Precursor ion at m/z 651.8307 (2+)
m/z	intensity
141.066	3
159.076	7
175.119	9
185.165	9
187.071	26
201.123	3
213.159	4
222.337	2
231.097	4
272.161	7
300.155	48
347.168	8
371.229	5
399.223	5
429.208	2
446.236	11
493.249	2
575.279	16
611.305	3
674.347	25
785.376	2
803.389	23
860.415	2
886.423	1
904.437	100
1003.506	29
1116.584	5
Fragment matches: 175.119: y1 +R, 347.168: y3 +GD, 446.236: y4 +V, 575.279: y5 +E, 674.347: y6 +V, 803.389: y7 +E, 904.437: y8 +T, 1003.506: y9 +V, 1116.584: y10 +L, 187.071: b2 +GE, 300.155: b3 +L, 399.223: b4 +V, 429.208: y4-NH3, 785.376: y7-H2O, 886.423: y8-H2O, 493.249: y9-H2O++, 611.305: b6-H2O, 159.076: a2, 272.161: a3, 371.229: a4, 185.165: LV-CO internal, 201.123: VT internal, 213.159: LV internal, 231.097: TE internal
Top hit: GELVTEVEVGDR (almost certain, 99%)
Modified residues: none | Chemical formula: C54H91N15O22 | Calculated monoisotopic mass: 1301.6463 Da | Protein: alcohol dehydrogenase (SMACR_02442, A0A8S8ZTK0) | Position in protein: 80-91 | Measured neutral mass: 1301.647 Da

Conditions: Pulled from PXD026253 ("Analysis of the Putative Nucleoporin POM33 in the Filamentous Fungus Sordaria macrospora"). Organism: Sordaria macrospora. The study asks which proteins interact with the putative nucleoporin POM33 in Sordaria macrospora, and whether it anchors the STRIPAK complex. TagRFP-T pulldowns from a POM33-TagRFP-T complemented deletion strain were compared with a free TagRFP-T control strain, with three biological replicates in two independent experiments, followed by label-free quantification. Protease for the digest: trypsin. Measured on Q Exactive HF. The peak lists were processed by MaxQuant, which moves fragments of known charge to their 1+ m/z.